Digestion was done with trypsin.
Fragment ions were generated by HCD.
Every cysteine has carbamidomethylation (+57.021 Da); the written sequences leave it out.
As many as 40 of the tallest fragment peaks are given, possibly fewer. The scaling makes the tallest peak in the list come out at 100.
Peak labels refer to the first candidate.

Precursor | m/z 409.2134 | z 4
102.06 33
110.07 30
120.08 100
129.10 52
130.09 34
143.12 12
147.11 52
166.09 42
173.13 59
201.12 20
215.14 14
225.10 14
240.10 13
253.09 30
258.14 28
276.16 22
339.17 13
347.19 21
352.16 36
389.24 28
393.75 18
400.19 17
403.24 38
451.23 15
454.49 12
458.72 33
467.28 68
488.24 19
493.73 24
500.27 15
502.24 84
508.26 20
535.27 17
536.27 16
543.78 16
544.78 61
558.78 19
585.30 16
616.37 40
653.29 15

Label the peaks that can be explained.
y1 (147.11); y2 (276.16); y3 (389.24); b3 (400.19); b8++ (502.24); b9++ (558.78); y1-H2O (129.10); y1-NH3 (130.09); y2-H2O (258.14); y4-H2O (500.27); b8-NH3++ (493.73); immonium E (102.06); immonium F (120.08)

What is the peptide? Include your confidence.
RENFERGNLELEK - 99%

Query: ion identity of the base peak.
The annotation at m/z 120.08 is immonium F, which stands for the immonium ion of phenylalanine.

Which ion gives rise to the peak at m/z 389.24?
What appears at m/z 389.24 is y3, namely the last 3 residues (LEK), charge 1+.